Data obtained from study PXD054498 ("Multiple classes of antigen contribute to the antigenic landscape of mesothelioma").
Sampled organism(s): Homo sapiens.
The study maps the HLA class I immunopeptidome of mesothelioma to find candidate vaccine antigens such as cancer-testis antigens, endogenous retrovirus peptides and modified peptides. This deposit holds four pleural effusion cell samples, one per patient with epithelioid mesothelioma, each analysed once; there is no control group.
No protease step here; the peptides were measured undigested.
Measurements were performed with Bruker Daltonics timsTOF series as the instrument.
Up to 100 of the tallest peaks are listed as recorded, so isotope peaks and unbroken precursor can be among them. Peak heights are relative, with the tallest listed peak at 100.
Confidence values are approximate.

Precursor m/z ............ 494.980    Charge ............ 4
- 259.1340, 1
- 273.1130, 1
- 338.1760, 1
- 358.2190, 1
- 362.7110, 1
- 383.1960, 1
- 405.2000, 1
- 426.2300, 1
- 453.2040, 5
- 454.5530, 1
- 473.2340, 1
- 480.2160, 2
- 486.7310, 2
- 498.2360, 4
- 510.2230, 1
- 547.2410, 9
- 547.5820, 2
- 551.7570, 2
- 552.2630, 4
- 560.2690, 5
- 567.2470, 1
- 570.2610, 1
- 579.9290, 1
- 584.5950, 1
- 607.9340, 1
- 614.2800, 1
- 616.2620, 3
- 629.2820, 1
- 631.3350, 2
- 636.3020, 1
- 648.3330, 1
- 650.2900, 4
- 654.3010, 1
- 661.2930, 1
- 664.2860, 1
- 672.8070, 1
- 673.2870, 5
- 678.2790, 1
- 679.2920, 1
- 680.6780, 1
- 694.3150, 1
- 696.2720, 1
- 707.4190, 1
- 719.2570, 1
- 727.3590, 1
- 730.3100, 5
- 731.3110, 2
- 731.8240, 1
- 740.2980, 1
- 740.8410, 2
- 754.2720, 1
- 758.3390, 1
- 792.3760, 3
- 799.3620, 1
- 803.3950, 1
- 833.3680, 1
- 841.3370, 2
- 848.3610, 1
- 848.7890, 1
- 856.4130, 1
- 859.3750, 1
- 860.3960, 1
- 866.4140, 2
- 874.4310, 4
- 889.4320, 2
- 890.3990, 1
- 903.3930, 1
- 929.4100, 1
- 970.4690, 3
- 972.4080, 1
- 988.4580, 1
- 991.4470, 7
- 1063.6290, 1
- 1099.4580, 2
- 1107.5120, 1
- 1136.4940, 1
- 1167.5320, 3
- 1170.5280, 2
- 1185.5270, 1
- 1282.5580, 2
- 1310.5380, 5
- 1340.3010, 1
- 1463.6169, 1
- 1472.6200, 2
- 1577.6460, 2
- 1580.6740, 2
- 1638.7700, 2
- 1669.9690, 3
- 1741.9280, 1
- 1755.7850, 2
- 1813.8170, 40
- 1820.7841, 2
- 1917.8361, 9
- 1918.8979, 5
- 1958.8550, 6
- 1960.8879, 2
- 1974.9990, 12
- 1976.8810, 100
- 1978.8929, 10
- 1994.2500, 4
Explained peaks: y(2) +RY = 338.1760, y(3) +D = 453.2040, y(4) +Y = 616.2620, y(5) +G = 673.2870, y(6) +G = 730.3100, y(8) +NQ = 972.4080, y(10) +GR = 1185.5270, y(11)²⁺ +N = 650.2900, y(12)²⁺ +Y = 731.8240, y(13) +D = 1577.6460, y(15) +SR = 1820.7841, b(6) = 792.3760, b(9)²⁺ +GRN = 560.2690, b(12)³⁺ +QGG = 454.5530, b(14)³⁺ +YD = 547.2410, y(7)-NH3 = 841.3370, y(10)-H2O = 1167.5320, y(11)-NH3 = 1282.5580, b(4)-NH3 = 498.2360, b(5)-NH3 = 661.2930, b(8)-NH3 = 988.4580, b(9)-NH3²⁺ = 551.7570, b(12)-NH3²⁺ = 672.8070, precursor = 1976.8810, b(14)³⁺ M+1 = 547.5820, y(6) M+1 = 731.3110
First choice: RSRDYNGRNQGGYDRY (firm)
Molecular formula: C81H121N31O28
Calculated monoisotopic mass: 1975.8997 Da
Source protein: RNA-binding protein 3 (RBM3, P98179)
Order not fixed by the main ion series: S2-R3, G7-R8, R15-Y16